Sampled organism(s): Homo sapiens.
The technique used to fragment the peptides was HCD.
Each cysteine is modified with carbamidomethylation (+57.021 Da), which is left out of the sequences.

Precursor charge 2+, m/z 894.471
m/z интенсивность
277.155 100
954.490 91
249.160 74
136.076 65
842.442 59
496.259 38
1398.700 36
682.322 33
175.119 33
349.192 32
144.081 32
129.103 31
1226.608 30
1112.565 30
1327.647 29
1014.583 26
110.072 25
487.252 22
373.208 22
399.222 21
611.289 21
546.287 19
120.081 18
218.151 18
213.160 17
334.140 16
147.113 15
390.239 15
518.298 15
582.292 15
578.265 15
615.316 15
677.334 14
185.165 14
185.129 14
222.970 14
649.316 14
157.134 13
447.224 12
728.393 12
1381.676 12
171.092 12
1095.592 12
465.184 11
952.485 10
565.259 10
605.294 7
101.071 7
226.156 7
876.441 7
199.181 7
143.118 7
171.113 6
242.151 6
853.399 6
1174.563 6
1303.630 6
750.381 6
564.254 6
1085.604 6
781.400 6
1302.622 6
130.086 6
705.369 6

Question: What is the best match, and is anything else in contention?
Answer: YLIATNGTPELQNPEK
Confidence in the match: 0.90

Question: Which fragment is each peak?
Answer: 277.155 -> b2; 954.490 -> y8; 249.160 -> a2; 136.076 -> Y immonium; 1398.700 -> y13; 129.103 -> y1-H2O; 1226.608 -> y11; 1112.565 -> y10; 1327.647 -> y12; 487.252 -> y4; 373.208 -> y3; 147.113 -> y1; 390.239 -> b3; 582.292 -> internal-PELQN; 615.316 -> y5; 185.129 -> internal-IA; 157.134 -> internal-IA-CO; 728.393 -> y6; 605.294 -> y11-NH3^2+; 101.071 -> Q immonium; 242.151 -> internal-LQ; 130.086 -> y1-NH3

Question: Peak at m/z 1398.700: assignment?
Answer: The annotation at m/z 1398.700 is y13, which stands for the last 13 residues (ATNGTPELQNPEK), charge 1+.